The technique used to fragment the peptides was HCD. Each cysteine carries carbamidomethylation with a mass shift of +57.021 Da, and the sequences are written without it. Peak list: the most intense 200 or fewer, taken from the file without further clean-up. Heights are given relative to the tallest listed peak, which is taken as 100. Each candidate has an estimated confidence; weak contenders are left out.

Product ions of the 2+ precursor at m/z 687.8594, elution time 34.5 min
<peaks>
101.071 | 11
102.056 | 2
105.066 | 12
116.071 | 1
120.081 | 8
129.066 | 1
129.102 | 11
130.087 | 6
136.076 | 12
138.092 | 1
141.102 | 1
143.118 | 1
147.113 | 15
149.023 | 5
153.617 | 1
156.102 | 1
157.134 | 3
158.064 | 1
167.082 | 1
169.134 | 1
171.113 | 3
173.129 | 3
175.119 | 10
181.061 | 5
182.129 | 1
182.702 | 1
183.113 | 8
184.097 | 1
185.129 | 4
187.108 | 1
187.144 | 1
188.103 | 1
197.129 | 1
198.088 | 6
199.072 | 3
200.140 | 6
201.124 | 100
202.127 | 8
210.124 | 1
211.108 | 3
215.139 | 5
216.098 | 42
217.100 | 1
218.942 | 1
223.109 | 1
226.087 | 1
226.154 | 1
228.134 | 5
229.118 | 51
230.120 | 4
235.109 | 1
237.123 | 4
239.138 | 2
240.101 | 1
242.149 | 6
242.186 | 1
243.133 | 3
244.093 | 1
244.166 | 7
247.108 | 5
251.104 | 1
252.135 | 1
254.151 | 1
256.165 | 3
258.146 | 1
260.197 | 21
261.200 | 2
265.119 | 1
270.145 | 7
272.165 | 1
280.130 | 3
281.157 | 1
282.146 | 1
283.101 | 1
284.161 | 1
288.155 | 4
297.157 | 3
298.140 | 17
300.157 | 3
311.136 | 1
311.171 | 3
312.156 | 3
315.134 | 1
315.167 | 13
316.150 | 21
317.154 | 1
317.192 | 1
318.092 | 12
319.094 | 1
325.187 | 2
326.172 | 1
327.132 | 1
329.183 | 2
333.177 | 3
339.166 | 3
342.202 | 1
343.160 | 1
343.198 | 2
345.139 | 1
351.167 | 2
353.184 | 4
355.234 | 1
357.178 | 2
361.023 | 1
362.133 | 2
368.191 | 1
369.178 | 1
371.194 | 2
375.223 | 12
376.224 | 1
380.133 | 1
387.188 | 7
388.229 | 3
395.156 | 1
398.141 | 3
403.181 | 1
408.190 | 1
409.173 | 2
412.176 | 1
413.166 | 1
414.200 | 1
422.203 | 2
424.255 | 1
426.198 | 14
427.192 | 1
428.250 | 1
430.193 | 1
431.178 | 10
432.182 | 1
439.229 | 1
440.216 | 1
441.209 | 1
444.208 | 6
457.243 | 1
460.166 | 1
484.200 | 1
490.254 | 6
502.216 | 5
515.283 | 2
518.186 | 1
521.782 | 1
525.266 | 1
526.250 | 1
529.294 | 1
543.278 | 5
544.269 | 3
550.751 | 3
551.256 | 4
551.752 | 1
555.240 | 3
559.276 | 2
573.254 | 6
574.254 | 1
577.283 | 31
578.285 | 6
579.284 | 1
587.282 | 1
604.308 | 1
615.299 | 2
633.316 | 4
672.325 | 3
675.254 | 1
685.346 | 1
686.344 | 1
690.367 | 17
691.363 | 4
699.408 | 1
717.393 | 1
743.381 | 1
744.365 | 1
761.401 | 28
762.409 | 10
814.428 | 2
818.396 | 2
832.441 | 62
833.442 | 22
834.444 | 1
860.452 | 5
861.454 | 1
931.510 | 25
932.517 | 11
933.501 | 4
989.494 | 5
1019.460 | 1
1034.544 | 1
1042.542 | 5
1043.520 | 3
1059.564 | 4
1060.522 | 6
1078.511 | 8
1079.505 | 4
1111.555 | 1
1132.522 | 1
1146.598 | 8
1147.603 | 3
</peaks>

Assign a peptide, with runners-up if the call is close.
1) DLSQVAAISN(deam)DLK: very high

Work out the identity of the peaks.
imm Q	101.071
y1-H2O	129.102
y1-NH3	130.087
int. VA-CO	143.118
y1	147.113
int. AI-CO	157.134
int. VA	171.113
int. AI	185.129
int. SQ-CO	188.103
int. SQ-H2O	198.088
int. QV-CO	200.140
a2	201.124
a2 M+1	202.127
b2-H2O	211.108
int. SQ	216.098
int. SQ M+1	217.100
int. QV	228.134
b2	229.118
b2 M+1	230.120
int. VAA	242.149
y2-H2O	242.186
int. AAI	256.165
y2	260.197
y2 M+1	261.200
a3	288.155
int. SQV-H2O	297.157
b3-H2O	298.140
int. LSQ-H2O	311.171
int. SQV	315.167
b3	316.150
b3 M+1	317.154
int. SN(deam)D	318.092
int. SN(deam)D M+1	319.094
int. LSQ	329.183
int. AAIS	343.198
int. VAAI	355.234
y3	375.223
y3 M+1	376.224
int. AISN(deam)	387.188
b4-H2O	426.198
int. LSQV	428.250
int. ISN(deam)D	431.178
int. ISN(deam)D M+1	432.182
b4	444.208
y4	490.254
a5	515.283
b5-H2O	525.266
b5-NH3	526.250
b5	543.278
y5-H2O	559.276
y5	577.283
y5 M+1	578.285
y5 M+2	579.284
b7	685.346
y6	690.367
y7	761.401
y7 M+1	762.409
y8-H2O	814.428
y8	832.441
y8 M+1	833.442
y8 M+2	834.444
y9	931.510
y9 M+1	932.517
y10-NH3	1042.542
y10	1059.564
y11	1146.598
y11 M+1	1147.603

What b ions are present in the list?
b2, b3, b4, b5 and b7.

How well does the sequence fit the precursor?
The mass error is +0.3 ppm, as the calculated m/z is 687.8592.